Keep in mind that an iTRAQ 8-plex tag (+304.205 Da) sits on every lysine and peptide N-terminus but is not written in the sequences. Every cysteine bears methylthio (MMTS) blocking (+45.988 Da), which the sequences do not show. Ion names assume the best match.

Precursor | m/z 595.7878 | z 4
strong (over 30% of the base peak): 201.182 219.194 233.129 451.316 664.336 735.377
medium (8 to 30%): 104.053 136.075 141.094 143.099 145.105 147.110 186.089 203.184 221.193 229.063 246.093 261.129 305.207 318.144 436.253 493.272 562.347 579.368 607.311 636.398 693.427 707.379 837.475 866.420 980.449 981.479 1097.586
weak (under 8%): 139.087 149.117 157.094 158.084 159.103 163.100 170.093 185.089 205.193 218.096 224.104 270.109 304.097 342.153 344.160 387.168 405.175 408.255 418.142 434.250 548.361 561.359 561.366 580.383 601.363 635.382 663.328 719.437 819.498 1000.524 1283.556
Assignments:
y1 +K 451.316
y2 +Q 579.368
y3 +G 636.398
y4 +G 693.427
y6 +GS 837.475
y7 +Y 1000.524
y8 +P 1097.586
b1 +M 436.253
b2 +G 493.272
b4 +GG 607.311
b5 +G 664.336
b6 +A 735.377
b7 +M 866.420
b8 +N 980.449
b11 +MGD 1283.556
y2-H2O 561.366
y2-NH3 562.347
a1 408.255
a6 707.379
internal GQ 186.089
internal GDP 270.109
internal MGD 304.097
internal PYG 318.144
internal PYGS 405.175
immonium M 104.053
immonium Y 136.075
Hits:
1. MGGGGAMNMGDPYGSGGQK	99%
Formula: C84[13C]14H158N28[15N]2O32S3; Theoretical neutral mass: 2379.1231 Da; Precursor error: -0.4 ppm; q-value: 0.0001; Taxon: Homo sapiens; Residues whose order the peaks leave open: M9-D11, G14-S15

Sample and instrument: Sample source (organism): Homo sapiens. Sample conditions: strain: Calu-3; material: cells. For digestion, trypsin was used. Instrument = TripleTOF 5600.